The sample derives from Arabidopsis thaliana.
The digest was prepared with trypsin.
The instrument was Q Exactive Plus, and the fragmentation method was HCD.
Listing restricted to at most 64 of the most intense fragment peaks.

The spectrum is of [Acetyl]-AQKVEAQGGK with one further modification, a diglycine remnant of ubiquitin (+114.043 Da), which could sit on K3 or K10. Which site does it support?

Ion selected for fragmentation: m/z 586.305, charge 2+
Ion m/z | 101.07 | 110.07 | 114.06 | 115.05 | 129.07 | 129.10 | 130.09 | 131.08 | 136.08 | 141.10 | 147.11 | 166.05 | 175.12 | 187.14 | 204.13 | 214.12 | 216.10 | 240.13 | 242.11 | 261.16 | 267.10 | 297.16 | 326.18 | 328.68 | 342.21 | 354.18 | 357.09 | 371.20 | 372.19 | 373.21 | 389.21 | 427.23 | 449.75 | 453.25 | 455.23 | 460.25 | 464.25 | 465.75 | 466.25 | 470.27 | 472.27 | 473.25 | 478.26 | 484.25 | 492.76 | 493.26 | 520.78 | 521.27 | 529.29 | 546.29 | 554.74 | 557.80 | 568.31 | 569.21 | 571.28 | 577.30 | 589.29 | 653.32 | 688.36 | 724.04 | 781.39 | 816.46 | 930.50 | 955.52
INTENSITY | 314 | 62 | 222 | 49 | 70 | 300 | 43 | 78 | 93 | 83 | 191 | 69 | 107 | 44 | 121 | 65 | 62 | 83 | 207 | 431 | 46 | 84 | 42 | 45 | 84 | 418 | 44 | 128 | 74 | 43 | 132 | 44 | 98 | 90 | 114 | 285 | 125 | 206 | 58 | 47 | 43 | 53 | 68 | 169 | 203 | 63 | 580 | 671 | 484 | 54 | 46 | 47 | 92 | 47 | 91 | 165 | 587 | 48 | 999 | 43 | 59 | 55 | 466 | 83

Looking at y5 at 460.25, y6 at 589.29 and y7 at 688.36, the match is with K3, not with K10. Localized to K3: [Acetyl]-AQK[GG]VEAQGGK.

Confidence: high
Matched peaks: [(147.11, "y1 +K"), (204.13, "y2 +G"), (261.16, "y3 +G"), (389.21, "y4 +Q"), (460.25, "y5 +A"), (589.29, "y6 +E"), (688.36, "y7 +V"), (930.50, "y8 +K[GG]"), (465.75, "y8++"), (114.06, "b1 +[Acetyl]-A"), (242.11, "b2 +Q"), (484.25, "b3 +K[GG]"), (129.10, "y1-H2O"), (130.09, "y1-NH3"), (371.20, "y4-H2O"), (372.19, "y4-NH3"), (571.28, "y6-H2O"), (520.78, "y9-H2O++"), (521.27, "y9-NH3++"), (466.25, "b3-H2O"), (214.12, "a2"), (577.30, "prec-H2O++"), (115.05, "int. GG"), (342.21, "int. K[GG]V"), (470.27, "int. QK[GG]V"), (101.07, "imm. Q")]